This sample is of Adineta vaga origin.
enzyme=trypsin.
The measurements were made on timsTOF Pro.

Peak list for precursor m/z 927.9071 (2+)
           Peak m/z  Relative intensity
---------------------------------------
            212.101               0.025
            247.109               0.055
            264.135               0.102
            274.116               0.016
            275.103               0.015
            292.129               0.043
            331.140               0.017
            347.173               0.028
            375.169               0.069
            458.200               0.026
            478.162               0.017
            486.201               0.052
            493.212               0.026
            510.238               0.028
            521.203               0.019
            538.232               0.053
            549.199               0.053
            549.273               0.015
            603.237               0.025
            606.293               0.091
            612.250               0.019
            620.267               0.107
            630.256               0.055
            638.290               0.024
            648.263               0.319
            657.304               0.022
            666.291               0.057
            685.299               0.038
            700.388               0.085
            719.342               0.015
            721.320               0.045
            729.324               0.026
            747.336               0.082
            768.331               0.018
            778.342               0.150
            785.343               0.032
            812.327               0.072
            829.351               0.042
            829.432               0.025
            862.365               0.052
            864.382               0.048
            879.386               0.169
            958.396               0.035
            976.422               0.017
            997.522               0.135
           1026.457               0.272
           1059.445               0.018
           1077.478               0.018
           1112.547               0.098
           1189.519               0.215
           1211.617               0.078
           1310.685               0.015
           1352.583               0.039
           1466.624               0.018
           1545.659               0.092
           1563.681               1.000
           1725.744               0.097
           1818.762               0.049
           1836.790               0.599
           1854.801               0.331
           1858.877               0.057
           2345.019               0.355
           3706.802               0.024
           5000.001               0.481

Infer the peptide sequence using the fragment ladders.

With a charge of 2+, the precursor at m/z 927.9071 amounts to 1853.800 Da as a neutral molecule.

Series: y; read from: C-terminus; start: water plus a proton (19.018):
y(n) 549.273: +530.255 = a stretch that the mass alone does not identify
y(n) 606.293: +57.020 = G
y(n) 721.320: +115.027 = D
y(n) 778.342: +57.022 = G
y(n) 879.386: +101.044 = T
y(n) 1026.457: +147.071 = F
y(n) 1189.519: +163.062 = Y
y(n) 1352.583: +163.064 = Y
y(n) 1466.624: +114.041 = N
y(n) 1563.681: +97.057 = P
Whole peptide (MH+) minus the last y ion: 291.13 = a mass that would fit Q + Y

From the N-terminus, the b series, with one proton (1.007) as its origin:
b2 292.129: +291.122 = a mass that would fit Q + Y
b(n) 666.291: +374.162 = a stretch that the mass alone does not identify
b(n) 829.351: +163.060 = Y
b(n) 976.422: +147.071 = F
b(n) 1077.478: +101.056 = T

These steps get as far as <gap 291.122>PNYYFTGDG<gap 530.255>, leaving the gaps open.

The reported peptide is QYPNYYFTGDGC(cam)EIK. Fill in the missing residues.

291.122: QY, 291.122 by calculation
530.255: C(cam)EIK, 530.252 by calculation
The peptide's calculated mass is 1853.793 Da.

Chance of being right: 0.99
Annotation: 212.10 -> int(PN), 264.14 -> a2, 274.12 -> b2-H2O, 275.10 -> b2-NH3, 292.13 -> b2, 375.17 -> int(YPN), 486.20 -> b4-NH3, 538.23 -> int(YPNY), 549.27 -> y4, 606.29 -> y5, 638.29 -> a5, 666.29 -> b5, 685.30 -> int(PNYYF), 721.32 -> y6, 778.34 -> y7, 812.33 -> b6-NH3, 829.35 -> b6, 862.37 -> y8-NH3, 879.39 -> y8, 976.42 -> b7, 1026.46 -> y9, 1077.48 -> b8, 1189.52 -> y10, 1352.58 -> y11, 1466.62 -> y12, 1545.66 -> y13-H2O, 1563.68 -> y13, 1854.80 -> precursor